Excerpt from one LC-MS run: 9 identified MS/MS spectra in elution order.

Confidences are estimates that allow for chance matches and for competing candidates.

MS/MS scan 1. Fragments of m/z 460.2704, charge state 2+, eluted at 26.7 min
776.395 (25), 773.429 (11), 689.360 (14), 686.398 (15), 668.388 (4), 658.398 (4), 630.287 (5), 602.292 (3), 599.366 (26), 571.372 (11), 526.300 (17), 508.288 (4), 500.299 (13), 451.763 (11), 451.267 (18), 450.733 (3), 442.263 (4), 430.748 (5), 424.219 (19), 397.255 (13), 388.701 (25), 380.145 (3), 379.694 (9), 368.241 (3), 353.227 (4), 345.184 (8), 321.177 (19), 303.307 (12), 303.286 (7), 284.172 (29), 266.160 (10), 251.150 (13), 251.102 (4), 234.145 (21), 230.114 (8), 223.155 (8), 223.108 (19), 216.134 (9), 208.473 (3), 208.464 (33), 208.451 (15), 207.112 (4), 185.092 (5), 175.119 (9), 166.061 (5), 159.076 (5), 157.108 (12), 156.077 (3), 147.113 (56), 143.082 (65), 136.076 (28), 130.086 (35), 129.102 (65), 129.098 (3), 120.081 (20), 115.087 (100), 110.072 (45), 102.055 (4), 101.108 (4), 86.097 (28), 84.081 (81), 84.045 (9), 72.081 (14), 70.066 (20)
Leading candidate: RPVFVSSK
Estimated confidence: 99%
Precursor mass error: -2.7 ppm
Matched intensity: 41%
Bond coverage: 5 of 7
Precursor neutral mass: 918.526 Da
Annotation: {"84.081": "immonium K-NH3", "129.102": "y(1)-H2O", "147.113": "y(1)", "130.086": "y(1)-NH3", "599.366": "b(5)", "234.145": "y(2)", "120.081": "immonium F", "70.066": "immonium P", "321.177": "y(3)", "451.267": "prec-H2O(2+)", "686.398": "b(6)", "72.081": "immonium V", "500.299": "b(4)", "571.372": "a(5)", "451.763": "prec-NH3(2+)", "773.429": "b(7)", "216.134": "y(2)-H2O", "668.388": "b(6)-H2O", "101.108": "immonium K", "353.227": "b(3)"}

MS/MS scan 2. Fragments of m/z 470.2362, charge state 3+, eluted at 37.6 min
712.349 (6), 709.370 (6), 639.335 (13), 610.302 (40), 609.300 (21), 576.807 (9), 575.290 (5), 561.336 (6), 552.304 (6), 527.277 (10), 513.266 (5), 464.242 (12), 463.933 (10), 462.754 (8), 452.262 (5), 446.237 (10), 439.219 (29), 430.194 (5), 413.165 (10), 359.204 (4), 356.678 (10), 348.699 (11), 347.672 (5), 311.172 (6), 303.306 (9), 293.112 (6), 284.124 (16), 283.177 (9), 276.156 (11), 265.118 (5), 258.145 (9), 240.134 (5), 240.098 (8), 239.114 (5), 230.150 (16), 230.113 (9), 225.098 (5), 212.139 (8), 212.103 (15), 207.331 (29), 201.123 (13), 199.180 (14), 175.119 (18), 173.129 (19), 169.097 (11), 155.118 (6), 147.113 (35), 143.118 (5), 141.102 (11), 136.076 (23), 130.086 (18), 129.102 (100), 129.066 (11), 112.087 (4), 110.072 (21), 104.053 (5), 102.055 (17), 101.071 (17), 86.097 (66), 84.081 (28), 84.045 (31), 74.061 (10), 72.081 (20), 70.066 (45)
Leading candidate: TKPADEQSIYEK
Estimated confidence: 99%
Precursor mass error: -1.0 ppm
Matched intensity: 53%
Bond coverage: 7 of 11
Precursor neutral mass: 1407.687 Da
Annotation: {"129.102": "y(1)-H2O", "86.097": "immonium L/I", "70.066": "immonium P", "147.113": "y(1)", "84.045": "immonium E-H2O", "439.219": "y(3)", "84.081": "immonium K-NH3", "136.076": "immonium Y", "130.086": "y(1)-NH3", "102.055": "immonium E", "101.071": "immonium Q", "284.124": "int(PAD)", "230.150": "b(2)", "639.335": "y(5)", "276.156": "y(2)", "74.061": "y(1)(2+)", "413.165": "int(PADE)", "258.145": "y(2)-H2O", "212.139": "b(2)-H2O", "552.304": "y(4)", "513.266": "b(5)"}

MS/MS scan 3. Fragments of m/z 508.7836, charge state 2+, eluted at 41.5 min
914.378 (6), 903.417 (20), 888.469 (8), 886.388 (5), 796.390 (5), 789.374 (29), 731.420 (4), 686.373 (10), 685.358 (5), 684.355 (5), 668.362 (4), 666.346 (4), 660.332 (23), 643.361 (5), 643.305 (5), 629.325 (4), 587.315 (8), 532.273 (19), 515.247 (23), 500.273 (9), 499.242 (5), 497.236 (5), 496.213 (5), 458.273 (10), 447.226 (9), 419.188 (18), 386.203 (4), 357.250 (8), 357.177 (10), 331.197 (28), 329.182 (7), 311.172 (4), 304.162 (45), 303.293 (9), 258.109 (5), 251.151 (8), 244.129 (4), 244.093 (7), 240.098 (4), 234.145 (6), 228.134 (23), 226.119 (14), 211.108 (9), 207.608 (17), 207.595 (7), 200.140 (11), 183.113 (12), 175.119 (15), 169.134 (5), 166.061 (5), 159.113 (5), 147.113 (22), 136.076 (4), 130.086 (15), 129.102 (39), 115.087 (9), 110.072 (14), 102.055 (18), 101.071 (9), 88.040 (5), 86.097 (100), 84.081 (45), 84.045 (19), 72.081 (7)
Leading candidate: KDESLLPSK
Estimated confidence: 99%
Precursor mass error: -2.3 ppm
Matched intensity: 42%
Bond coverage: 5 of 8
Precursor neutral mass: 1015.553 Da
Annotation: {"86.097": "immonium L/I", "84.081": "immonium K-NH3", "129.102": "y(1)-H2O", "331.197": "y(3)", "147.113": "y(1)", "84.045": "immonium E-H2O", "102.055": "immonium E", "130.086": "y(1)-NH3", "226.119": "b(2)-H2O", "686.373": "b(6)", "500.273": "prec-NH3(2+)", "888.469": "y(8)", "234.145": "y(2)", "88.040": "immonium D", "244.129": "b(2)", "668.362": "b(6)-H2O"}
Probable co-eluting peptide: INEQIDER, 2+, precursor 508.75. Ions: y(1) 175.119, b(2) 228.134, y(2) 304.162, b(3) 357.177, y(3) 419.188, y(4) 532.273, y(5) 660.332, y(6) 789.374, y(7) 903.417

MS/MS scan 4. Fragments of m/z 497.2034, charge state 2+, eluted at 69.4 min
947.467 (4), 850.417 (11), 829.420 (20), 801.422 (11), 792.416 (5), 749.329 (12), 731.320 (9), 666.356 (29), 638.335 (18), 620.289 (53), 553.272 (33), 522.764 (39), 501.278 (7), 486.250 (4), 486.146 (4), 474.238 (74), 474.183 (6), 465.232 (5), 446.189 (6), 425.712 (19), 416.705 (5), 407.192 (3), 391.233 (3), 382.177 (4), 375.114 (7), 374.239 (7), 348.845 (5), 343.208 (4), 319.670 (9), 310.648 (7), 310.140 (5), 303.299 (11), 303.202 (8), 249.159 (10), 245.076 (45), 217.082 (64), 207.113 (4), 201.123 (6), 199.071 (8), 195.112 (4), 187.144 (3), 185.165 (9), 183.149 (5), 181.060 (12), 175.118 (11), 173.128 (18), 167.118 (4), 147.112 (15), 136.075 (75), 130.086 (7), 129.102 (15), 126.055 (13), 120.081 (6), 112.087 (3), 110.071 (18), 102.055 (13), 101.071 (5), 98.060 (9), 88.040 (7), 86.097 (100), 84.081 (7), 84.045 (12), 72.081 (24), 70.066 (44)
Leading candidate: DEEPC(mmts)AGVK
Estimated confidence: 98%
Precursor mass error: -2.1 ppm
Matched intensity: 35%
Bond coverage: 5 of 8
Precursor neutral mass: 992.392 Da
Annotation: {"217.082": "a(2)", "620.289": "y(6)", "245.076": "b(2)", "70.066": "immonium P", "72.081": "immonium V", "147.112": "y(1)", "129.102": "y(1)-H2O", "102.055": "immonium E", "84.045": "immonium E-H2O", "749.329": "y(7)", "731.320": "y(7)-H2O", "303.202": "y(3)", "130.086": "y(1)-NH3", "84.081": "immonium K-NH3", "88.040": "a(1)", "310.648": "y(6)(2+)", "375.114": "int(PC(mmts)AG)", "374.239": "y(4)", "474.183": "int(PC(mmts)AGV)"}
Probable co-eluting peptide: RPPSDLYLPPPDHGTPAR, 4+, precursor 497.26. Ions: y(1) 175.118, y(3) 343.208, y(5) 501.278, b(5) 553.272, y(6) 638.335, b(6) 666.356, b(7) 829.420, y(8) 850.417, y(9) 947.467

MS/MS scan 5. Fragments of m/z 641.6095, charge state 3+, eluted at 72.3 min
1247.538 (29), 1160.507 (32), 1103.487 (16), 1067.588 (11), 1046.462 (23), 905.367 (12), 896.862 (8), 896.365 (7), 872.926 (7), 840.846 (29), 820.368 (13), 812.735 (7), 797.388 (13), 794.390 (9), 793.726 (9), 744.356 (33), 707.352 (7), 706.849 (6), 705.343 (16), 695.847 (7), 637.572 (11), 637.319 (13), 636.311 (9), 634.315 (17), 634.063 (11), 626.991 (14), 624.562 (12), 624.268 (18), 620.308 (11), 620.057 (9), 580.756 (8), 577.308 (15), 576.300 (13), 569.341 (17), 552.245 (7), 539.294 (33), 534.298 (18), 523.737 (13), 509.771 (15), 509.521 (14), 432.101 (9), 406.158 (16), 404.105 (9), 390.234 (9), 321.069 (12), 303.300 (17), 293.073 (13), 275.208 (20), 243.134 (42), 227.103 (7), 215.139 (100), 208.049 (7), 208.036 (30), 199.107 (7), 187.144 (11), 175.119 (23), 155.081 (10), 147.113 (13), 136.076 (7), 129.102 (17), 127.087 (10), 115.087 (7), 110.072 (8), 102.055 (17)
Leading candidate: LEGGGC(mmts)LSGGPEDEGEDKK
Estimated confidence: 99%
Precursor mass error: +1.7 ppm
Matched intensity: 51%
Bond coverage: 12 of 18
Precursor neutral mass: 1921.807 Da
Annotation: {"215.139": "a(2)", "243.134": "b(2)", "1160.507": "y(11)", "1247.538": "y(12)", "840.846": "y(17)(2+)", "1046.462": "y(9)", "275.208": "y(2)", "624.268": "y(12)(2+)", "129.102": "y(1)-H2O", "102.055": "immonium E", "705.343": "y(6)", "1103.487": "y(10)", "523.737": "y(9)(2+)", "820.368": "y(7)", "147.113": "y(1)", "576.300": "y(5)", "905.367": "y(18)(2+)", "321.069": "int(GGGC(mmts))", "127.087": "int(GP-CO)", "155.081": "int(GP)", "390.234": "y(3)", "896.862": "y(18)-NH3(2+)", "580.756": "y(11)(2+)", "199.107": "int(PE-CO)", "227.103": "int(PE)", "552.245": "y(10)(2+)", "896.365": "y(18)-H2O(2+)"}

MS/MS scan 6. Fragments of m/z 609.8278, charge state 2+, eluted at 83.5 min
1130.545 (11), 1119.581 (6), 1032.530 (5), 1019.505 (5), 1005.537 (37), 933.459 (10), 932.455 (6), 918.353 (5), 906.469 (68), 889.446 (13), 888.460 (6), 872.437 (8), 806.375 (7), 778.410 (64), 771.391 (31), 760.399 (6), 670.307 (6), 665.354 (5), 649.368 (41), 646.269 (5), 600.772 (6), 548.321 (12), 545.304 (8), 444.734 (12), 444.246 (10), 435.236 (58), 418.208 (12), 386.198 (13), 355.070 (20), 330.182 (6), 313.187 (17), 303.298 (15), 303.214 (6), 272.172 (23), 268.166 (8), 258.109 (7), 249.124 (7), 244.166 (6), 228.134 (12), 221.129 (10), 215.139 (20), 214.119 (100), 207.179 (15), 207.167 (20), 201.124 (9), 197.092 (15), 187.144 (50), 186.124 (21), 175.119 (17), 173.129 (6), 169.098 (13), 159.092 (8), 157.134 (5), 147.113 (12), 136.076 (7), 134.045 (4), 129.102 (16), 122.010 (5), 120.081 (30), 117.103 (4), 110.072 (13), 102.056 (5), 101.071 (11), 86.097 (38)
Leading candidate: VNVQETIPYR
Estimated confidence: 99%
Precursor mass error: +0.5 ppm
Matched intensity: 62%
Bond coverage: 8 of 9
Precursor neutral mass: 1217.641 Da
Annotation: {"214.119": "b(2)", "906.469": "y(7)", "778.410": "y(6)", "435.236": "y(3)", "187.144": "int(TI-CO)", "649.368": "y(5)", "86.097": "immonium L/I", "1005.537": "y(8)", "186.124": "a(2)", "215.139": "int(TI)", "175.119": "y(1)", "313.187": "b(3)", "197.092": "b(2)-NH3", "889.446": "y(7)-NH3", "228.134": "int(VQ)", "548.321": "y(4)", "444.734": "y(7)-H2O(2+)", "418.208": "y(3)-NH3", "101.071": "immonium Q", "136.076": "immonium Y", "258.109": "int(QE)", "1119.581": "y(9)", "760.399": "y(6)-H2O", "888.460": "y(7)-H2O", "102.056": "immonium E"}

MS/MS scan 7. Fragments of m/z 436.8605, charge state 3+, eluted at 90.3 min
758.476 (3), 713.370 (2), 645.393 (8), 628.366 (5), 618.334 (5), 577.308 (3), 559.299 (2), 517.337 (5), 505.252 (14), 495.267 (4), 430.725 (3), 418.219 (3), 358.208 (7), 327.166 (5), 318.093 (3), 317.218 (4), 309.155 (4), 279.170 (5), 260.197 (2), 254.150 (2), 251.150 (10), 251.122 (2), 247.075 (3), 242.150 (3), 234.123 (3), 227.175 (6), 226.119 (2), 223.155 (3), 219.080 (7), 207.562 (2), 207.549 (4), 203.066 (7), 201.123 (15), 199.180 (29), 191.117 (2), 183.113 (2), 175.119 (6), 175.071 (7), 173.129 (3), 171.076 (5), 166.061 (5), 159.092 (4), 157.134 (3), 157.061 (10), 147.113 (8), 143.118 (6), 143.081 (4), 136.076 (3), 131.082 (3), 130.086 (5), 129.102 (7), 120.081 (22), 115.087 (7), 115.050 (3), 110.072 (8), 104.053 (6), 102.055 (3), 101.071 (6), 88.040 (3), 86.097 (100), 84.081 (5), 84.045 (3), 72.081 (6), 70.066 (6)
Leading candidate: SDDMFAFHGPGK
Estimated confidence: 99%
Precursor mass error: -0.6 ppm
Matched intensity: 23%
Bond coverage: 7 of 11
Precursor neutral mass: 1307.560 Da
Annotation: {"120.081": "immonium F", "110.072": "immonium H", "147.113": "y(1)", "129.102": "y(1)-H2O", "175.071": "a(2)", "203.066": "b(2)", "358.208": "y(4)", "104.053": "immonium M", "70.066": "immonium P", "84.081": "immonium K-NH3", "130.086": "y(1)-NH3", "495.267": "y(5)", "430.725": "y(8)(2+)", "318.093": "b(3)", "88.040": "immonium D", "713.370": "y(7)"}

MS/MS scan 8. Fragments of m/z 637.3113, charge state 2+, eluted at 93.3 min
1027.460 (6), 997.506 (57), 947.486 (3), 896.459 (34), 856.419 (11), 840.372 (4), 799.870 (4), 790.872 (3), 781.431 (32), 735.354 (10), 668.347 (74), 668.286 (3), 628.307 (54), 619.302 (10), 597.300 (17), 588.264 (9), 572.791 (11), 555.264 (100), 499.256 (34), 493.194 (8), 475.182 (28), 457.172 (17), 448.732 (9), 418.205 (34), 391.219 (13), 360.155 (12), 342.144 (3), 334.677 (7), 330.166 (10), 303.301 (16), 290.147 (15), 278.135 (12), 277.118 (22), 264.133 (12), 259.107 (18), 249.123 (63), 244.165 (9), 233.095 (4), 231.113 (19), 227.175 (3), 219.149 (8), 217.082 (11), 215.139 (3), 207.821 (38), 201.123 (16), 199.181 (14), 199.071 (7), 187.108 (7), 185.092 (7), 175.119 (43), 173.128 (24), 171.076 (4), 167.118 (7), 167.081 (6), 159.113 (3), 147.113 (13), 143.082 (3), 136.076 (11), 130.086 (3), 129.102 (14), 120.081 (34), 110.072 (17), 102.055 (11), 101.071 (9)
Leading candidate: EFTDLLHQDR
Estimated confidence: 99%
Precursor mass error: -1.4 ppm
Matched intensity: 71%
Bond coverage: 9 of 9
Precursor neutral mass: 1272.608 Da
Annotation: {"555.264": "y(4)", "668.347": "y(5)", "249.123": "a(2)", "997.506": "y(8)", "628.307": "prec-H2O(2+)", "175.119": "y(1)", "499.256": "y(8)(2+)", "120.081": "immonium F", "418.205": "y(3)", "896.459": "y(7)", "781.431": "y(6)", "475.182": "b(4)-H2O", "277.118": "b(2)", "259.107": "b(2)-H2O", "110.072": "immonium H", "290.147": "y(2)", "199.181": "int(LL-CO)", "391.219": "y(6)(2+)", "360.155": "b(3)-H2O", "217.082": "int(TD)", "572.791": "y(9)(2+)", "102.055": "a(1)", "856.419": "b(7)", "330.166": "int(TDL)", "101.071": "immonium Q", "448.732": "y(7)(2+)", "588.264": "b(5)-H2O", "493.194": "b(4)", "334.677": "y(5)(2+)", "199.071": "int(TD-H2O)", "227.175": "int(LL)"}

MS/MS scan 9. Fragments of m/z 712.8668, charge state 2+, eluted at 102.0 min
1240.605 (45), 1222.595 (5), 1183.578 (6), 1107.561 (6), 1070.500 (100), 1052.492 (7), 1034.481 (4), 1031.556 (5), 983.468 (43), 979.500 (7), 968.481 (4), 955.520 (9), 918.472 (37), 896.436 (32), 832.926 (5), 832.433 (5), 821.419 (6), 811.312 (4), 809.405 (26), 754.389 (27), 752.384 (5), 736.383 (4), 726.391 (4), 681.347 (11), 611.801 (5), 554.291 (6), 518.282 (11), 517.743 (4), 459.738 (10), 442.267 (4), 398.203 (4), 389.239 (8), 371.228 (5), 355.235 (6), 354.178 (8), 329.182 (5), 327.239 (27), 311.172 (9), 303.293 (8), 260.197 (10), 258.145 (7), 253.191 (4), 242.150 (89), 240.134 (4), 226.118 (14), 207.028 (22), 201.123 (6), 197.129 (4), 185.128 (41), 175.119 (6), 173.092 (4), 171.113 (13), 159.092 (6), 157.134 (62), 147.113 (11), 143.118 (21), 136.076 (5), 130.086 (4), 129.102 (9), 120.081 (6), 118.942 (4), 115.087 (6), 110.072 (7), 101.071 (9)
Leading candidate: ALGLSSSGAYEELK
Estimated confidence: 99%
Precursor mass error: -0.3 ppm
Matched intensity: 70%
Bond coverage: 12 of 13
Precursor neutral mass: 1423.719 Da
Annotation: {"1070.500": "y(10)", "242.150": "b(3)", "157.134": "a(2)", "1240.605": "y(12)", "983.468": "y(9)", "185.128": "b(2)", "896.436": "y(8)", "327.239": "a(4)", "809.405": "y(7)", "143.118": "int(LG-CO)", "171.113": "int(LG)", "681.347": "y(5)", "518.282": "y(4)", "147.113": "y(1)", "260.197": "y(2)", "129.102": "y(1)-H2O", "389.239": "y(3)", "1052.492": "y(10)-H2O", "258.145": "int(GLS)", "1183.578": "y(11)", "355.235": "b(4)", "201.123": "int(LS)", "752.384": "y(6)", "371.228": "y(3)-H2O", "136.076": "immonium Y", "1222.595": "y(12)-H2O", "611.801": "y(12)-H2O(2+)", "130.086": "y(1)-NH3", "442.267": "b(5)", "240.134": "int(GLS-H2O)"}
Probable co-eluting peptide: FSHPTALPQQLPSQQLMSK, 3+, precursor 713.37. Ions: b(7) 754.389, y(7) 821.419, y(8) 918.472, b(9) 979.500, y(9) 1031.556, b(10) 1107.561

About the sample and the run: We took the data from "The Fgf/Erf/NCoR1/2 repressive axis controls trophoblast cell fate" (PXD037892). Biological source: Mus musculus. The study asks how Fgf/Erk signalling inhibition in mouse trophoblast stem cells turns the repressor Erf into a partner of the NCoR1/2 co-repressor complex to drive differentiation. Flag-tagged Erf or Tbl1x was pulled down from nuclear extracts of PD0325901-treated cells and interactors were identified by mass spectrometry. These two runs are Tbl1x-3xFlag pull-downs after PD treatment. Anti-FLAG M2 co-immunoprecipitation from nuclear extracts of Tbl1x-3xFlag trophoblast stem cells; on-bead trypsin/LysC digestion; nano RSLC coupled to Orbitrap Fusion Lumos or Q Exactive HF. Sample details: strain: TSGFP trophoblast stem cell line; material: trophoblast stem cells; genotype: Tbl1x-3xFlag overexpression; treatment: PD0325901; dose: 3 µM; extract: anti-FLAG co-immunoprecipitation of nuclear extract, on-bead digest; method: Q Exactive HF. Enzymatic digestion was performed using trypsin. Fragmentation used: HCD.